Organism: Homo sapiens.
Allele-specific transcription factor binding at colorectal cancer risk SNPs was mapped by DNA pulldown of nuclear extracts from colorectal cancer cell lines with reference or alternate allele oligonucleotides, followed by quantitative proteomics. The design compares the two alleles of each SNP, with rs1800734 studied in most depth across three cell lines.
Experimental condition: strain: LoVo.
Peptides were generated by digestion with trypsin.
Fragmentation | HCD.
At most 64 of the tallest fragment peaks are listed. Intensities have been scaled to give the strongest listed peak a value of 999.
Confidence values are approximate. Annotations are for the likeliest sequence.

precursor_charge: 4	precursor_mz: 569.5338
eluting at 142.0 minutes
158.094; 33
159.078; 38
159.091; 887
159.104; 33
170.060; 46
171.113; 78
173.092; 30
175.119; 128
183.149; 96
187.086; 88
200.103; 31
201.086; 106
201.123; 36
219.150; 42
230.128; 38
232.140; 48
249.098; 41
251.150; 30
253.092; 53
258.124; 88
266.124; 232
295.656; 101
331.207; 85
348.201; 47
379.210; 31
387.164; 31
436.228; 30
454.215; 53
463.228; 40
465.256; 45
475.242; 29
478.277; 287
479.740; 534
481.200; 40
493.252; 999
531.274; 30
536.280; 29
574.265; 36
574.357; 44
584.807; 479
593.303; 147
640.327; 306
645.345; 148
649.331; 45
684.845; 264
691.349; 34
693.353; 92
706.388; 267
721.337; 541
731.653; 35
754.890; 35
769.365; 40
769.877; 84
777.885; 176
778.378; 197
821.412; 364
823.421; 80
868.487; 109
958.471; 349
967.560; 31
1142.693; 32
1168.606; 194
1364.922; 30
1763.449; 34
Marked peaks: y1 at 175.119, y2 at 232.140, y3 at 331.207, y4 at 478.277, y5 at 593.303, y6 at 706.388, y7 at 821.412, y8 at 958.471, y8(2+) at 479.740, y9(2+) at 536.280, y10 at 1168.606, y10(2+) at 584.807, y11(2+) at 649.331, y12(2+) at 684.845, y13(2+) at 777.885, b2 at 266.124, b3 at 379.210, b4 at 436.228, b5 at 493.252, b6(2+) at 295.656, b7 at 721.337, b8(2+) at 454.215, y1-NH3 at 158.094, y11-H2O(2+) at 640.327, y13-NH3(2+) at 769.365, b2-NH3 at 249.098, b5-H2O at 475.242, a5 at 465.256, int LG at 171.113, int AE-CO at 173.092, int AE at 201.086, int WA-CO at 230.128, int IH at 251.150, int HD at 253.092, int WA at 258.124, int PIH at 348.201, int WAE at 387.164, int PIHD at 463.228, int HDLD at 481.200, immonium W at 159.091
Proposed peptide: HQLGGPMWAEPIHDLDFVGR (near certain)
Modified residues: none | Formula: C103H151N29O28S | Error: +2.5 ppm | Intensity explained: 83% | Cleavages seen: 18 of 19 | Source protein: tRNA (guanine(26)-N(2))-dimethyltransferase (TRMT1, Q9NXH9) | Protein's organism: Homo sapiens | Residues whose order the peaks leave open: H1-Q2